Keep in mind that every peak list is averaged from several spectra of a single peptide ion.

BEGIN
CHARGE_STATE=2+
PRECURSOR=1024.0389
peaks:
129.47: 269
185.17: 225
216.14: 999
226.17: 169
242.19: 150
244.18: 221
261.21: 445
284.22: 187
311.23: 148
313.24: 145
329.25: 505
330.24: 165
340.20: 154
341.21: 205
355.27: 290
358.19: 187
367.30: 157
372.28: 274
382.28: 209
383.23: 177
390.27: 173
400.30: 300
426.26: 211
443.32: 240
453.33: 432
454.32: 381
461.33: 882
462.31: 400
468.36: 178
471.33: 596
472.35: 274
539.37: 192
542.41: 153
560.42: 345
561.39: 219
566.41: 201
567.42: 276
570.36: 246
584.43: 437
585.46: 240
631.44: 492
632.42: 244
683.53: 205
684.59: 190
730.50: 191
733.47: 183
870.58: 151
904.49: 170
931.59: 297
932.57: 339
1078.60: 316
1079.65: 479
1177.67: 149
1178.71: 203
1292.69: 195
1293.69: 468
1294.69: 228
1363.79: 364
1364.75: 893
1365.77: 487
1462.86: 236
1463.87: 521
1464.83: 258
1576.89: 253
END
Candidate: SQIAALVADVFSN(deam)VAVAENK, 99%
Modifications: deamidation on N13
Intensity explained: 63%
Ions assigned: b2 at 216.14, y2-NH3 at 244.18, y2 at 261.21, b3-H2O at 311.23, b3 at 329.25, a4 or y3-H2O at 372.28, b4-H2O at 382.28, y3 at 390.27, b4 at 400.30, a5 or y4-H2O at 443.32, b5-H2O at 453.33, y4 at 461.33, b5 at 471.33, y5-H2O at 542.41, y5 at 560.42, b6-H2O at 566.41, b6-NH3 at 567.42, b6 at 584.43, y6 at 631.44, y6 13C at 632.42, b7 at 683.53, y7 at 730.50, y9 at 932.57, y10 at 1079.65, y11 at 1178.71, y12 at 1293.69, y12 13C at 1294.69, y13 at 1364.75, y13 13C at 1365.77, y14 at 1463.87, y14 13C at 1464.83, y15 at 1576.89

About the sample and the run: The material is from Zea mays. How were the ions fragmented? By HCD. Fragment m/z values are accurate only to about 0.5.